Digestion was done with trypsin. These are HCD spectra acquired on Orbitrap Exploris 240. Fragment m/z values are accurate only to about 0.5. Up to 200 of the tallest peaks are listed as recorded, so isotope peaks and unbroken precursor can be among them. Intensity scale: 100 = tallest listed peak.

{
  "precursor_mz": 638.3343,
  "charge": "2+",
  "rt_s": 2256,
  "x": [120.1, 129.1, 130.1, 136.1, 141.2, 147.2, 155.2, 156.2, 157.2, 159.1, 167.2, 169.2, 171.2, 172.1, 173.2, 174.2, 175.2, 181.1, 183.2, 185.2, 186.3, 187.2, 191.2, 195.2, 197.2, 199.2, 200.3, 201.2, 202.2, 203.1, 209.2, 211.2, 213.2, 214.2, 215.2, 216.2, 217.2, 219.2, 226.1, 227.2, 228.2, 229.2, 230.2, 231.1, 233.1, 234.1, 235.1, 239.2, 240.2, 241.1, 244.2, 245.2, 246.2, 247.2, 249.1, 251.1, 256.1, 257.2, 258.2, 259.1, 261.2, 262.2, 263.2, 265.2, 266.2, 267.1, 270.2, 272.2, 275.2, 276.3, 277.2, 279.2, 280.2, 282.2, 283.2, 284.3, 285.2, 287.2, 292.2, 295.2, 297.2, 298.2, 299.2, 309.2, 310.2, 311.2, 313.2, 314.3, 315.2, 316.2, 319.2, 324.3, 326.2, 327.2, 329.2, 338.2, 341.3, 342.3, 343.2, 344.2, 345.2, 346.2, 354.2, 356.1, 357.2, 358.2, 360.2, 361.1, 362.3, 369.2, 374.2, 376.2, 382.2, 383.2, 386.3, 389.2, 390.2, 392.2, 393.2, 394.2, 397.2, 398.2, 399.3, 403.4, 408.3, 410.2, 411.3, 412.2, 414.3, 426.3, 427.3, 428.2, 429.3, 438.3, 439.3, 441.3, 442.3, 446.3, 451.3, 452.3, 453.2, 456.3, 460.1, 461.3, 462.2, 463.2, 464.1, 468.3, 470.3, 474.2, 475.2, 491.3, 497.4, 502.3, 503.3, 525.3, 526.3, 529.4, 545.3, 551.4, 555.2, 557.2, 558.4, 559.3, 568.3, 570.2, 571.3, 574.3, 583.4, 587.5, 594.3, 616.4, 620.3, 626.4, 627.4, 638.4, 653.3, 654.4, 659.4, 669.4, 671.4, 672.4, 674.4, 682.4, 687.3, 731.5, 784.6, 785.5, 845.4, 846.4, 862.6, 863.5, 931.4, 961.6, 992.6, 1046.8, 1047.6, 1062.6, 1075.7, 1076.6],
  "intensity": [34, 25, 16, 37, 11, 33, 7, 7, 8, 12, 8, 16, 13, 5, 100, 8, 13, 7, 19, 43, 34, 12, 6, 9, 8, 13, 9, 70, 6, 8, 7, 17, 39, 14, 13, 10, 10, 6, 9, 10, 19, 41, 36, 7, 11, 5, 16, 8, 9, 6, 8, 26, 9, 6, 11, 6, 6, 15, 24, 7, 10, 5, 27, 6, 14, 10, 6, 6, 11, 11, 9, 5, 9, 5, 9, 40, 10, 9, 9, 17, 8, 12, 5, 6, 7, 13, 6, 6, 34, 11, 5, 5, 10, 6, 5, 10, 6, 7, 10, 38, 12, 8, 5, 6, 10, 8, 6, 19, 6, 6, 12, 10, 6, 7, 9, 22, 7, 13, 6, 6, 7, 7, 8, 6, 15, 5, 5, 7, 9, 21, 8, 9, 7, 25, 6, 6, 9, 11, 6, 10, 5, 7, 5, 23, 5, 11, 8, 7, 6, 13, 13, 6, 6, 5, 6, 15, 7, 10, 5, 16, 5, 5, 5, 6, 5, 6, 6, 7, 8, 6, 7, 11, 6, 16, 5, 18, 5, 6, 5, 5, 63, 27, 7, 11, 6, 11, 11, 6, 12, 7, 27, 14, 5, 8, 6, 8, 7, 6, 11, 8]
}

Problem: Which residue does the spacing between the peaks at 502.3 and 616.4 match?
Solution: Peak-to-peak difference 114.1; matches asparagine (N), residue mass 114.0.

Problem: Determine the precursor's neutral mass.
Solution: Evaluating 2 × (m/z − 1.00728) gives 1274.654 Da.

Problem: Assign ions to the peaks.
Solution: 147.2 [y1 +K]; 276.3 [y2 +E]; 389.2 [y3 +L]; 502.3 [y4 +I]; 616.4 [y5 +N]; 731.5 [y6 +D]; 862.6 [y7 +M]; 961.6 [y8 +V]; 1075.7 [y9 +N]; 201.2 [b2 +SL]; 315.2 [b3 +N]; 414.3 [b4 +V]; 545.3 [b5 +M]; 129.1 [y1-H2O]; 258.2 [y2-H2O]; 183.2 [b2-H2O]; 297.2 [b3-H2O]; 298.2 [b3-NH3]; 397.2 [b4-NH3]; 173.2 [a2]; 287.2 [a3]; 386.3 [a4]; 390.2 [y3 M+1]; 863.5 [y7 M+1]; 1076.6 [y9 M+1]

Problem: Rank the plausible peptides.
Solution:
1. SLNVMDNILEK	almost certain